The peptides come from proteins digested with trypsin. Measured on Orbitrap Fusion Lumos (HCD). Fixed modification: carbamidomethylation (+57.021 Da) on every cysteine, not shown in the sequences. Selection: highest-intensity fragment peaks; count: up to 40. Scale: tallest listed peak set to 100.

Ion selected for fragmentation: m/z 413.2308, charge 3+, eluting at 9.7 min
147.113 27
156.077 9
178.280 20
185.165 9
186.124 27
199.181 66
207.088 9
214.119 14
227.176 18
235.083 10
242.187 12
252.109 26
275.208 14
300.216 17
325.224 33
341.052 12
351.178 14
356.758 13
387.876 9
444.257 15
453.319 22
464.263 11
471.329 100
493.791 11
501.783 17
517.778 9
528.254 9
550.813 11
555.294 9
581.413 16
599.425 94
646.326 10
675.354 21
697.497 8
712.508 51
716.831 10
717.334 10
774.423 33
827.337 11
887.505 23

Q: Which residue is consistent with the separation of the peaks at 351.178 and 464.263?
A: The residue mass of leucine or isoleucine (L/I) is 113.084, which matches the gap of 113.085.

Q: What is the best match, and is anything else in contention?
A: HNVIVGRNGSGK [almost certain]

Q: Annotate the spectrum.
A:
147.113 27 y1
156.077 9 n/a
178.280 20 n/a
185.165 9 n/a
186.124 27 y2-H2O
199.181 66 n/a
207.088 9 n/a
214.119 14 n/a
227.176 18 n/a
235.083 10 b2-NH3
242.187 12 n/a
252.109 26 b2
275.208 14 n/a
300.216 17 n/a
325.224 33 n/a
341.052 12 n/a
351.178 14 b3
356.758 13 n/a
387.876 9 n/a
444.257 15 y9²⁺
453.319 22 n/a
464.263 11 b4
471.329 100 n/a
493.791 11 y10²⁺
501.783 17 n/a
517.778 9 b10²⁺
528.254 9 n/a
550.813 11 y11²⁺
555.294 9 n/a
581.413 16 n/a
599.425 94 n/a
646.326 10 n/a
675.354 21 y7
697.497 8 n/a
712.508 51 n/a
716.831 10 n/a
717.334 10 n/a
774.423 33 y8
827.337 11 n/a
887.505 23 y9

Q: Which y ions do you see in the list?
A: y1, y7, y8, y9, y10 and y11.

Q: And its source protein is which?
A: Structural maintenance of chromosomes protein 3 (SMC3, Q9UQE7, Homo sapiens), residues 27 to 38 (not unique: other genes encoding it, 1).